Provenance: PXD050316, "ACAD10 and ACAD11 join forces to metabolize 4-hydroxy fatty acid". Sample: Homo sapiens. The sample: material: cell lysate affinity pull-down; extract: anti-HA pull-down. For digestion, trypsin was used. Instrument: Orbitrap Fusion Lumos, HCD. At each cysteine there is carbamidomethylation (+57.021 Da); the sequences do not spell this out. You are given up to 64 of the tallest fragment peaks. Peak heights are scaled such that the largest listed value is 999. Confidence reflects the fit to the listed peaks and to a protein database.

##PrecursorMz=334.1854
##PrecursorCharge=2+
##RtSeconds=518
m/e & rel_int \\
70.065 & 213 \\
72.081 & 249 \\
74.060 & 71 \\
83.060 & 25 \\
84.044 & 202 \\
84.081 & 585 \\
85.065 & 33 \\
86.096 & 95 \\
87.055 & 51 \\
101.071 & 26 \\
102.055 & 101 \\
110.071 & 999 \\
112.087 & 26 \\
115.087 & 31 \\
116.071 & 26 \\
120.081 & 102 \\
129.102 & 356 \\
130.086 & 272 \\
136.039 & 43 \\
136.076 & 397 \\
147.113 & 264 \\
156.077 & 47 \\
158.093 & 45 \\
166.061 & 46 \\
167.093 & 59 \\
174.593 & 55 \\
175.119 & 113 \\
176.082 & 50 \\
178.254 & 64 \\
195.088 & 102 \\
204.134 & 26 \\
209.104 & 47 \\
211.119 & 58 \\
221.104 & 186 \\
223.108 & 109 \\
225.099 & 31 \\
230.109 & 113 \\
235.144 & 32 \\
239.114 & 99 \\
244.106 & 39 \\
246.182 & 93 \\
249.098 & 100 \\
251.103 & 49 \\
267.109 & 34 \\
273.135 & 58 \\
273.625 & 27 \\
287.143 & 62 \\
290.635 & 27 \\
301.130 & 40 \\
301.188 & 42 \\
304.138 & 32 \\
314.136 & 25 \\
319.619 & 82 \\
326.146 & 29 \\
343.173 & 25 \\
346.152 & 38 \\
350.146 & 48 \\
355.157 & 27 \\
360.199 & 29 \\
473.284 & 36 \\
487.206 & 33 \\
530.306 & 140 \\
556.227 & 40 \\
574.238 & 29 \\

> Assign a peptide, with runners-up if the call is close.
#1 HGLGGAR 95%

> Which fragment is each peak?
imm. L/I (86.096), imm. H (110.071), imm. R-17 (112.087), y1-17 (158.093), a2 (167.093), y1 (175.119), b2 (195.088), y4-17 (343.173), y4 (360.199), y5 (473.284), y6 (530.306)

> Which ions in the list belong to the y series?
y1, y4, y5 and y6.

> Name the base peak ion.
The peak at m/z 110.071 comes from imm. H, that is, the immonium ion of histidine.

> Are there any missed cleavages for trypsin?
No missed cleavages.

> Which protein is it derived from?
Lysine-specific demethylase RSBN1L (RSBN1L, Q6PCB5), residues 171 to 177.